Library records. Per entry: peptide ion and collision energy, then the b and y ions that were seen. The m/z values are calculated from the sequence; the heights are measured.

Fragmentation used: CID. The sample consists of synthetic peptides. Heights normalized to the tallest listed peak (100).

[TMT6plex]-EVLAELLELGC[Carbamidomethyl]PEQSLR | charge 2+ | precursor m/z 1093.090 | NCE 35
359.213:20.0% (b1); 375.235:2.0% (y3); 458.281:28.0% (b2); 503.294:12.0% (y4); 571.365:37.0% (b3); 632.336:1.0% (y5); 642.402:34.0% (b4); 729.389:38.0% (y6); 771.445:78.0% (b5); 772.393:22.0% (y13²⁺);
884.529:80.0% (b6); 889.420:30.0% (y7); 946.441:100.0% (y8); 997.613:53.0% (b7); 1059.525:63.0% (y9); 1126.656:81.0% (b8); 1188.568:60.0% (y10); 1239.740:43.0% (b9); 1296.761:22.0% (b10); 1301.652:53.0% (y11);
1414.736:43.0% (y12); 1456.792:13.0% (b11); 1543.778:25.0% (y13); 1614.816:31.0% (y14); 1682.887:3.0% (b13); 1727.900:20.0% (y15); 1810.946:2.0% (b14); 1826.968:13.0% (y16)

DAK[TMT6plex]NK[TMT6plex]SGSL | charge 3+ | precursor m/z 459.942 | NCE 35
132.102:1.5% (y1); 187.071:3.0% (b2); 219.134:15.1% (y2); 272.668:4.5% (b3²⁺); 276.155:6.1% (y3); 329.690:7.6% (b4²⁺); 363.187:16.7% (y4); 417.748:16.7% (y6²⁺); 508.319:100.0% (b5²⁺); 544.329:21.2% (b3);
551.835:65.1% (b6²⁺); 580.345:75.7% (b7²⁺); 596.377:13.6% (y7²⁺); 623.861:30.3% (b8²⁺); 658.372:3.0% (b4); 720.445:4.5% (y5); 834.488:3.0% (y6)

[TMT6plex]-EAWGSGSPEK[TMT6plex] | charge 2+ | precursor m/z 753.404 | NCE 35
359.213:51.0% (b1); 376.276:45.0% (y1); 430.250:57.0% (b2); 505.318:4.0% (y2); 602.371:90.0% (y3); 616.329:53.0% (b3); 673.351:32.0% (b4); 689.403:20.0% (y4); 746.425:12.0% (y5); 760.383:11.0% (b5);
817.404:20.0% (b6); 833.457:30.0% (y6); 890.478:100.0% (y7); 904.436:60.0% (b7); 1001.489:2.0% (b8); 1076.557:59.0% (y8); 1130.532:34.0% (b9); 1147.594:51.0% (y9)

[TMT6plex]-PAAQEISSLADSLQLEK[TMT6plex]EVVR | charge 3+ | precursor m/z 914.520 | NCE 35
373.256:4.0% (y3); 398.260:9.0% (b2); 430.282:16.0% (y5²⁺); 469.297:10.0% (b3); 502.298:3.0% (y4); 551.345:3.0% (y7²⁺); 597.356:8.0% (b4); 615.374:5.0% (y8²⁺); 671.916:5.0% (y9²⁺); 715.432:100.0% (y10²⁺);
726.398:28.0% (b5); 772.946:3.0% (y11²⁺); 808.464:3.0% (y12²⁺); 839.482:19.0% (b6); 859.556:12.0% (y5); 865.006:8.0% (y13²⁺); 926.514:5.0% (b7); 952.039:9.0% (y15²⁺); 988.599:8.0% (y6); 1008.581:10.0% (y16²⁺);
1013.547:8.0% (b8); 1073.102:9.0% (y17²⁺); 1101.683:9.0% (y7); 1120.631:8.0% (b17²⁺); 1126.631:7.0% (b9); 1137.131:10.0% (y18²⁺); 1172.650:13.0% (y19²⁺); 1185.152:21.0% (b18²⁺); 1197.668:7.0% (b10); 1208.168:6.0% (y20²⁺);
1229.741:8.0% (y8); 1234.686:21.0% (b19²⁺); 1284.220:27.0% (b20²⁺); 1312.695:33.0% (b11); 1342.826:4.0% (y9); 1399.727:2.0% (b12); 1429.858:7.0% (y10); 1512.811:2.0% (b13); 1544.885:5.0% (y11); 1615.922:6.0% (y12);
1729.006:2.0% (y13); 1882.996:5.0% (b16); 1903.070:2.0% (y15)

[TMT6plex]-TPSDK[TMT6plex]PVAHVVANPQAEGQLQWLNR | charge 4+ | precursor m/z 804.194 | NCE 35
289.162:5.0% (y2); 402.246:10.0% (y3); 464.606:13.0% (b9³⁺); 494.297:2.0% (b5²⁺); 497.629:16.0% (b10³⁺); 507.778:1.0% (y8²⁺); 530.652:17.0% (b11³⁺); 554.331:19.0% (b12³⁺); 572.299:2.0% (y9²⁺); 588.325:34.0% (y4);
592.358:68.0% (b7²⁺); 607.817:3.0% (y10²⁺); 624.696:7.0% (b14³⁺); 627.877:12.0% (b8²⁺); 630.330:17.0% (b4); 667.383:52.0% (b15³⁺); 677.689:1.0% (y18³⁺); 691.062:31.0% (b16³⁺); 696.406:9.0% (b9²⁺); 710.712:2.0% (y19³⁺);
716.384:26.0% (y5); 720.373:36.0% (y12²⁺); 734.076:85.0% (b17³⁺); 745.940:15.0% (b10²⁺); 753.083:24.0% (b18³⁺); 777.395:16.0% (y13²⁺); 795.474:8.0% (b11²⁺); 812.913:2.0% (y14²⁺); 829.468:17.0% (y6); 830.993:28.0% (b12²⁺);
833.464:71.0% (b20³⁺); 862.447:6.0% (y15²⁺); 876.150:100.0% (b21³⁺); 888.014:44.0% (b13²⁺); 911.982:1.0% (y16²⁺); 929.501:7.0% (y23³⁺); 938.176:53.0% (b22³⁺); 957.526:6.0% (y7); 975.871:68.0% (b23³⁺); 1000.570:5.0% (b15²⁺);
1014.548:49.0% (y8); 1016.030:11.0% (y18²⁺); 1036.089:4.0% (b16²⁺); 1100.610:7.0% (b17²⁺); 1129.121:4.0% (b18²⁺); 1143.591:13.0% (y9); 1183.709:2.0% (b7); 1193.150:1.0% (b19²⁺); 1214.628:16.0% (y10); 1249.692:2.0% (b20²⁺);
1342.686:2.0% (y11); 1439.739:9.0% (y12); 1442.275:2.0% (y24²⁺); 1553.782:2.0% (y13); 1624.819:1.0% (y14)

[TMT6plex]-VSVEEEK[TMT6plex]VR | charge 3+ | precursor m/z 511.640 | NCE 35
175.119:16.0% (y1); 274.187:3.0% (y2); 316.226:29.0% (y3²⁺); 329.239:10.0% (b1); 380.748:42.0% (y4²⁺); 416.271:13.0% (b2); 445.269:100.0% (y5²⁺); 515.339:8.0% (b3); 559.324:2.0% (y7²⁺); 602.840:42.0% (y8²⁺);
630.366:91.0% (b7²⁺); 631.445:25.0% (y3); 644.382:49.0% (b4); 679.900:87.0% (b8²⁺); 760.488:1.0% (y4); 773.424:25.0% (b5); 889.530:1.0% (y5); 902.467:10.0% (b6); 1204.673:2.0% (y8)

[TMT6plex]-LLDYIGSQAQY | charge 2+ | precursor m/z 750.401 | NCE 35
310.140:7.0% (y2); 343.254:2.0% (b1); 381.177:5.0% (y3); 456.338:3.0% (b2); 509.235:3.0% (y4); 571.365:5.0% (b3); 596.267:100.0% (y5); 653.289:16.0% (y6); 734.429:13.0% (b4); 766.373:5.0% (y7);
847.513:50.0% (b5); 904.534:11.0% (b6); 929.436:2.0% (y8); 991.566:12.0% (b7); 1044.463:2.0% (y9); 1119.625:21.0% (b8); 1157.547:2.0% (y10); 1190.662:21.0% (b9)

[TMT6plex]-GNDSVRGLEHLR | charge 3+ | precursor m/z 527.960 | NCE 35
175.119:12.9% (y1); 288.203:4.3% (y2); 362.709:2.9% (y6²⁺); 401.235:4.3% (b2); 425.262:27.1% (y3); 429.735:17.1% (b6²⁺); 440.759:1.4% (y7²⁺); 458.246:4.3% (b7²⁺); 490.293:7.1% (y8²⁺); 514.788:15.7% (b8²⁺);
516.262:100.0% (b3); 533.809:40.0% (y9²⁺); 554.305:4.3% (y4); 579.309:58.6% (b9²⁺); 591.323:2.9% (y10²⁺); 603.294:8.6% (b4); 647.839:35.7% (b10²⁺); 648.344:24.3% (y11²⁺); 667.389:4.3% (y5); 702.362:5.7% (b5);
704.381:50.0% (b11²⁺); 724.410:20.0% (y6)

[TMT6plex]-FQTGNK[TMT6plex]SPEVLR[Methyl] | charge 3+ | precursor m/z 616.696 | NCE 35
189.135:10.0% (y1); 302.219:2.0% (y2); 377.239:8.0% (b1); 401.287:20.0% (y3); 505.297:9.0% (b2); 536.340:7.0% (y7²⁺); 567.837:28.0% (b6²⁺); 593.361:2.0% (y8²⁺); 606.345:13.0% (b3); 611.353:38.0% (b7²⁺);
621.872:2.0% (y9²⁺); 627.382:12.0% (y5); 663.366:5.0% (b4); 672.396:16.0% (y10²⁺); 714.414:11.0% (y6); 724.401:100.0% (b9²⁺); 736.425:26.0% (y11²⁺); 773.935:81.0% (b10²⁺); 777.409:4.0% (b5); 830.477:81.0% (b11²⁺);
1071.672:1.0% (y7)